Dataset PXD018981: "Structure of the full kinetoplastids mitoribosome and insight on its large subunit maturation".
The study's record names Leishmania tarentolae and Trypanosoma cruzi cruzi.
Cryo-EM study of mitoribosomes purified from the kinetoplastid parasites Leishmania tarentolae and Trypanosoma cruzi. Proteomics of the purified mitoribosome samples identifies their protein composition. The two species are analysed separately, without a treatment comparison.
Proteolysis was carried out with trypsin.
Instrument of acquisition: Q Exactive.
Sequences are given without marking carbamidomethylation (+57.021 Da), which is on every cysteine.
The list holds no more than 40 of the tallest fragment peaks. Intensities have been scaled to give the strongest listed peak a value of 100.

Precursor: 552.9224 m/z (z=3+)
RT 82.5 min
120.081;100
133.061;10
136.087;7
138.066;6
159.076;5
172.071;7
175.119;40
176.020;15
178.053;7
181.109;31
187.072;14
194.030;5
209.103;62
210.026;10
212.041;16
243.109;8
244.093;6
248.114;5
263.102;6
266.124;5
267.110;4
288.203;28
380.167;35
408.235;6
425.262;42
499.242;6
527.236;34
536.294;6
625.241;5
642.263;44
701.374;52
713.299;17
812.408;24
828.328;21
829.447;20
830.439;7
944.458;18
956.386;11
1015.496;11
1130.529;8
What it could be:
1) HAGNFDADQFEHLR - 99%
Modifications: none; Elemental formula: C72H101N23O23; Monoisotopic mass: 1655.7441 Da; Matched intensity: 87%; Backbone bonds with an ion: 11 of 13; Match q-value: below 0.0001; Order taken from the database: H1-A2, F10-E11
Ions assigned:
- imm. F, 120.08
- int(DA-CO), 159.08
- int(GN), 172.07
- y1, 175.12
- a2, 181.11
- int(DA), 187.07
- b2, 209.10
- int(AGN), 243.11
- int(DQ), 244.09
- b3-H2O, 248.11
- int(FD), 263.10
- b3, 266.12
- int(EH), 267.11
- y2, 288.20
- b4, 380.17
- y3-NH3, 408.24
- y3, 425.26
- y8-H2O^2, 499.24
- b5, 527.24
- y4-H2O, 536.29
- b6-NH3, 625.24
- b6, 642.26
- y5, 701.37
- b7, 713.30
- y6-NH3, 812.41
- b8, 828.33
- y7, 944.46
- b9, 956.39
- y8, 1015.50
- y9, 1130.53